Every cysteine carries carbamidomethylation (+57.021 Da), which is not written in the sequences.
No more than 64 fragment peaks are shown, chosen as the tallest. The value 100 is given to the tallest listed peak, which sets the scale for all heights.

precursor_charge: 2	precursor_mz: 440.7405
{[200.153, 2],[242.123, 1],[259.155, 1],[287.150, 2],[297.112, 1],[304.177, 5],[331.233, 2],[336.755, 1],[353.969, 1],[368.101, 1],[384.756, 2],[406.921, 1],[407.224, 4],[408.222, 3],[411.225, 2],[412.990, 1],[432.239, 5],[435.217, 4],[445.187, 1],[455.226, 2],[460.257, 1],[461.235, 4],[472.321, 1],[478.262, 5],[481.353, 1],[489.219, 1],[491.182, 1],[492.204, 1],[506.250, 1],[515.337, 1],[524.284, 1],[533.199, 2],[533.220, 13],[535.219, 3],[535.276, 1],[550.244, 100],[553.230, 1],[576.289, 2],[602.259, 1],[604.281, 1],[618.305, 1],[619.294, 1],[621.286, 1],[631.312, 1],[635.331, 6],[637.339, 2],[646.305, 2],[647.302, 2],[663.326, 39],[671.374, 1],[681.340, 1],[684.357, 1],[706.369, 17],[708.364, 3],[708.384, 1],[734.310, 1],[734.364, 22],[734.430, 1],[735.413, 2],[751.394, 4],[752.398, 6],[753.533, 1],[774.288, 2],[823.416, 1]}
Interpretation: RFMDLAK
Conf.: 99%
PTMs: none | Matched intensity: 70% | Bond coverage: 5 of 6 | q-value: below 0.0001 | Protein match: Uncharacterized protein (BruAb1_0339, Q57F45) | Protein's organism: Brucella abortus | Precursor neutral mass: 879.466 Da | Order not fixed by the main ion series: R1-F2
Labelled peaks:
{[200.153, 2] (?),[242.123, 1] (?),[259.155, 1] (?),[287.150, 2] (b2-NH3),[297.112, 1] (?),[304.177, 5] (b2),[331.233, 2] (y3),[336.755, 1] (?),[353.969, 1] (?),[368.101, 1] (?),[384.756, 2] (?),[406.921, 1] (?),[407.224, 4] (a3),[408.222, 3] (?),[411.225, 2] (?),[412.990, 1] (?),[432.239, 5] (?),[435.217, 4] (b3),[445.187, 1] (?),[455.226, 2] (?),[460.257, 1] (?),[461.235, 4] (?),[472.321, 1] (?),[478.262, 5] (?),[481.353, 1] (?),[489.219, 1] (?),[491.182, 1] (?),[492.204, 1] (?),[506.250, 1] (?),[515.337, 1] (?),[524.284, 1] (?),[533.199, 2] (?),[533.220, 13] (b4-NH3),[535.219, 3] (?),[535.276, 1] (?),[550.244, 100] (b4),[553.230, 1] (?),[576.289, 2] (?),[602.259, 1] (?),[604.281, 1] (?),[618.305, 1] (?),[619.294, 1] (?),[621.286, 1] (?),[631.312, 1] (?),[635.331, 6] (a5),[637.339, 2] (?),[646.305, 2] (b5-NH3),[647.302, 2] (?),[663.326, 39] (b5),[671.374, 1] (?),[681.340, 1] (?),[684.357, 1] (?),[706.369, 17] (a6),[708.364, 3] (?),[708.384, 1] (?),[734.310, 1] (?),[734.364, 22] (b6),[734.430, 1] (?),[735.413, 2] (?),[751.394, 4] (?),[752.398, 6] (?),[753.533, 1] (?),[774.288, 2] (?),[823.416, 1] (?)}

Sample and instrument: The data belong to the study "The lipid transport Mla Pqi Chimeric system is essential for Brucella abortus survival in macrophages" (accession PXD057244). Sample origin: Brucella abortus. Enzyme: trypsin. Data acquired on timsTOF Pro.